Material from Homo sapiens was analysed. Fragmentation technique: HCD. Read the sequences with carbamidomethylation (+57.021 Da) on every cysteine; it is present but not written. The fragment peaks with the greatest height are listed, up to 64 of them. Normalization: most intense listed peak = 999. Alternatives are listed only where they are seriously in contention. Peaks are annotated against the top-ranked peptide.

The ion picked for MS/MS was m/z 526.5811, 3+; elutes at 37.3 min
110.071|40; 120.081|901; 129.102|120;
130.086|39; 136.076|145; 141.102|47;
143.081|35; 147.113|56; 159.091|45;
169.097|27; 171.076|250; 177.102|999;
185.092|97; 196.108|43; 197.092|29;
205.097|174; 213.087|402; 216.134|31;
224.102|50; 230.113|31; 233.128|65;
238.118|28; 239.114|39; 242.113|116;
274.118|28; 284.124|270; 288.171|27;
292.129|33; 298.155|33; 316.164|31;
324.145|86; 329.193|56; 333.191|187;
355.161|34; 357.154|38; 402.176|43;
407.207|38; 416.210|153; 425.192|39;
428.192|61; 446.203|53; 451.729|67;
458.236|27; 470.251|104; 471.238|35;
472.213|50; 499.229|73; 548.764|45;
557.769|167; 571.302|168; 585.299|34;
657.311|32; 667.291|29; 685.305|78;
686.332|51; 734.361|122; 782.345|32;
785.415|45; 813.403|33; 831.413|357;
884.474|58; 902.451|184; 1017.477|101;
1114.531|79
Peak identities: 110.07 [Imm-H], 120.08 [Imm-F], 129.10 [y1-H2O], 130.09 [y1-NH3], 136.08 [Imm-Y], 141.10 [int(AP-CO)], 147.11 [y1], 159.09 [Imm-W], 169.10 [int(AP)], 177.10 [a2], 185.09 [int(PD-CO)], 205.10 [b2], 213.09 [int(PD)], 239.11 [int(TH)], 274.12 [b3-H2O], 284.12 [int(APD)], 292.13 [b3], 316.16 [y2-NH3], 324.15 [int(HW)], 333.19 [y2], 355.16 [int(APDA)], 402.18 [int(YTH)], 407.21 [y6-H2O++], 416.21 [y6++], 425.19 [int(THW)], 446.20 [b5-H2O], 451.73 [y7++], 470.25 [y3], 499.23 [int(PYTH)], 548.76 [y9-H2O++], 557.77 [y9++], 571.30 [y4], 685.31 [int(PYTHW)], 734.36 [y5], 813.40 [y6-H2O], 831.41 [y6], 902.45 [y7], 1017.48 [y8], 1114.53 [y9]
Rank 1: GFSTAPDAPYTHWK
Probability: 99%
Alternative assignments: -
Chemical formula: C74H100N18O21; Calculated monoisotopic mass: 1576.7310 Da; Bond coverage: 11 of 13; Precursor neutral mass: 1576.721 Da; Residues whose order the peaks leave open: G1-F2, T4-A5